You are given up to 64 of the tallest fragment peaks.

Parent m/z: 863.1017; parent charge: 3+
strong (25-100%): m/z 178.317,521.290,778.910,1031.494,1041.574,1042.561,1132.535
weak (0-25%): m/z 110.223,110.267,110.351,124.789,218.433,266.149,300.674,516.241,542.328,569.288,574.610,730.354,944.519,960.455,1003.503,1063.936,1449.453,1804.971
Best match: SFARPGASDAAPPAYSPPAFSPGLAGK [tentative, 60%] or another sequence or form [tentative, 40%]
Observed mass: 2586.283 Da
Assignments: {"266.15": "internal-APP", "521.29": "y11++", "542.33": "y6+", "730.35": "b15++", "778.91": "y16++", "944.52": "y10+", "960.46": "b10+", "1003.50": "a11+", "1031.49": "b11+", "1041.57": "y11+"}

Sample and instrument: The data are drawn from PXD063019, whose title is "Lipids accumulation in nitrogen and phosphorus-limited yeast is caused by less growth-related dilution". The study covers Yarrowia lipolytica and Rhodotorula toruloides. Experimental condition: strain: IFO0880; material: cells; method: label-free data-dependent acquisition, Orbitrap Fusion Lumos. Digestion protease: trypsin. Precursors were fragmented using HCD.